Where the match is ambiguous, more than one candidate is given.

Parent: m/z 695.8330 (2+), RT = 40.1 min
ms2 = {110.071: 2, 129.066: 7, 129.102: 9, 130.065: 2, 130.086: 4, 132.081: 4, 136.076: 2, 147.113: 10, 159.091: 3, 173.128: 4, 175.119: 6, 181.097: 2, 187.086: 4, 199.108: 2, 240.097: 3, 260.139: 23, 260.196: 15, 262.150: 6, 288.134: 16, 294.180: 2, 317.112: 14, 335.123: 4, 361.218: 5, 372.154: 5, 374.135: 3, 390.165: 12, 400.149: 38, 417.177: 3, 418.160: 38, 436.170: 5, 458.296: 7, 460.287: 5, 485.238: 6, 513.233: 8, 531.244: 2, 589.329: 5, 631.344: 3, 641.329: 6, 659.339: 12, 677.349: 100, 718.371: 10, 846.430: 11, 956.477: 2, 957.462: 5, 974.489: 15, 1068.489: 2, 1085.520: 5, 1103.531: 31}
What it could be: {"TWEQQQ(deam)EVVSR": "good, 95%"}
Modified residues: deamidation on Q6
Cleavages seen: 9 of 10
From protein: Drebrin-like protein (DBNL, Q9UJU6)
Residues: 236-246
Measured neutral mass: 1389.651 Da
Fragment annotation:
159.091 imm W
175.119 y1
260.139 a2
262.150 y2
288.134 b2
361.218 y3
417.177 b3
460.287 y4
589.329 y5
718.371 y6
846.430 y7
956.477 y8-H2O
957.462 y8-NH3
974.489 y8
1085.520 y9-H2O
1103.531 y9

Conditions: Species: Homo sapiens. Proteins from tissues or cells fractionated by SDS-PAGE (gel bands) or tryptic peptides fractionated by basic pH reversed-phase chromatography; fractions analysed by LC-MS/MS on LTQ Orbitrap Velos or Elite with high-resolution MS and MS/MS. The sample: clinical group: histologically normal; time: adult; material: platelets; extract: SDS-PAGE gel protein fractionation; method: gel fractionation, LTQ Orbitrap Elite; fraction: 10. Protease: trypsin. Fragmentation was carried out by HCD.